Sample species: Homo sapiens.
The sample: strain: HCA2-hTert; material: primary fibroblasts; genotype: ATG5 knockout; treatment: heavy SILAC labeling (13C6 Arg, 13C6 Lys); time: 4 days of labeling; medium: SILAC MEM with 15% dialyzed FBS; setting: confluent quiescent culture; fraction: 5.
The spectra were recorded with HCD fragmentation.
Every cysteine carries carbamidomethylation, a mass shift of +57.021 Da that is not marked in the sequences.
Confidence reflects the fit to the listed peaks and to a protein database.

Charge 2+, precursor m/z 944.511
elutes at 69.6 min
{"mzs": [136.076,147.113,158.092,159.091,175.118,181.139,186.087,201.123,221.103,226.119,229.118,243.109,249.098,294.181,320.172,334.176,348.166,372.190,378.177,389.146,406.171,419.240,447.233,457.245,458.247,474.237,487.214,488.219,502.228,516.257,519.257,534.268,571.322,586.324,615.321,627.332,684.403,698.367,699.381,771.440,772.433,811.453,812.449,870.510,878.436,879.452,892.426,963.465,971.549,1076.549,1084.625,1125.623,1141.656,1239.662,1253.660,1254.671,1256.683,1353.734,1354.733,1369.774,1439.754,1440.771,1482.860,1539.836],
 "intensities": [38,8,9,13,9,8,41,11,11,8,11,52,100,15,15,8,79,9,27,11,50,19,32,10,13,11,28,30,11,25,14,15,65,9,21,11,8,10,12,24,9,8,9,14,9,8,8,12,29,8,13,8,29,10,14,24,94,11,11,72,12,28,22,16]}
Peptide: NAGYILN[+0.9840]GLTVSIPGLER (99%)
PTMs: deamidation on N7
Calculated mass: 1887.0102 Da
Source protein: Coatomer subunit gamma-1 (COPG1, Q9Y678)
Organism: Homo sapiens
Residues whose order the peaks leave open: N1-A2, P14-E17
Peak labels:
- immonium Y, 136.076
- a(2), 158.092
- y(1), 175.118
- b(2), 186.087
- int(TV), 201.123
- int(LN[+0.9840]), 229.118
- b(3), 243.109
- int(GYI), 334.176
- a(4), 378.177
- b(4)-NH3, 389.146
- b(4), 406.171
- y(4)-NH3, 457.245
- b(5)-NH3, 502.228
- b(5), 519.257
- y(5), 571.322
- b(6)-NH3, 615.321
- y(6), 684.403
- y(7), 771.440
- y(8), 870.510
- y(9), 971.549
- y(10), 1084.625
- y(11), 1141.656
- y(12)-NH3, 1239.662
- y(12), 1256.683
- y(13), 1369.774
- y(14), 1482.860